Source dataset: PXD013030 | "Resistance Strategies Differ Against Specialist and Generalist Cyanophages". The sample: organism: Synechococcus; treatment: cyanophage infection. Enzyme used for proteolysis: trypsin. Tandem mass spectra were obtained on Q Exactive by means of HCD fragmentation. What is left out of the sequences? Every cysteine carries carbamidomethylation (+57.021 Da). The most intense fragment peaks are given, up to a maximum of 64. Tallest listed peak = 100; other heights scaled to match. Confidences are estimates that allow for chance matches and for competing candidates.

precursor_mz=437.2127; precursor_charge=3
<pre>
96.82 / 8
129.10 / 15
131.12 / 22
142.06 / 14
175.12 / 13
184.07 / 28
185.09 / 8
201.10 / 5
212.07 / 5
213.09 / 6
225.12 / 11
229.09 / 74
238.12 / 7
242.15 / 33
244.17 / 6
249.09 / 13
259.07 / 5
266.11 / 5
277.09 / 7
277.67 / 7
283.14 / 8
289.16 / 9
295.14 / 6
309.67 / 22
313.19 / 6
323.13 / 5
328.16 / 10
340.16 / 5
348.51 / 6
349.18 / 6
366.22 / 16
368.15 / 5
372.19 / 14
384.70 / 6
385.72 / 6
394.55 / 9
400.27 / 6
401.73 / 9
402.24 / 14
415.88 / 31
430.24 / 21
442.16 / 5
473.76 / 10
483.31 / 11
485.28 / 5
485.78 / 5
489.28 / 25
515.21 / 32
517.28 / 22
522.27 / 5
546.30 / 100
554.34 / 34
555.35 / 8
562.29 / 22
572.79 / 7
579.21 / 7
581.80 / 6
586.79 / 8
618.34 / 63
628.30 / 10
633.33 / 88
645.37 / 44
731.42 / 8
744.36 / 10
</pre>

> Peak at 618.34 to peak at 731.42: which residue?
Taking the difference yields 113.08, in agreement with leucine or isoleucine (L/I), residue mass 113.08.

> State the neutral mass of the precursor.
1308.616 Da, from (m/z − 1.00728) × 3.

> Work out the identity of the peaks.
129.10: y1-H2O, 213.09: b2-CH4SO, 242.15: int GAI, 244.17: y2, 249.09: a2, 259.07: b2-H2O, 277.09: b2, 277.67: y5-CH4SO²⁺, 309.67: y5²⁺, 313.19: int GAIA, 366.22: y6²⁺, 400.27: y3, 401.73: y7²⁺, 415.88: precursor-CH4SO³⁺, 430.24: y8²⁺, 473.76: y9²⁺, 483.31: y4-CH4SO, 485.28: y10-CH4SO²⁺, 485.78: y10-CH4SO²⁺+i, 515.21: b6-CH4SO, 517.28: y10²⁺, 554.34: y5-CH4SO, 572.79: y11-H2O²⁺, 579.21: b6, 581.80: y11²⁺, 618.34: y5, 628.30: b7-CH4SO, 731.42: y6

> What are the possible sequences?
M(ox)ESSGAIAM(ox)RPK (almost certain, 99%)

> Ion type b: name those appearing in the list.
b2 and b6.

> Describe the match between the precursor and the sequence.
Since the calculated m/z is 437.2128, the error works out to -0.3 ppm.

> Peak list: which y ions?
y2, y3, y5, y6, y7, y8, y9, y10 and y11.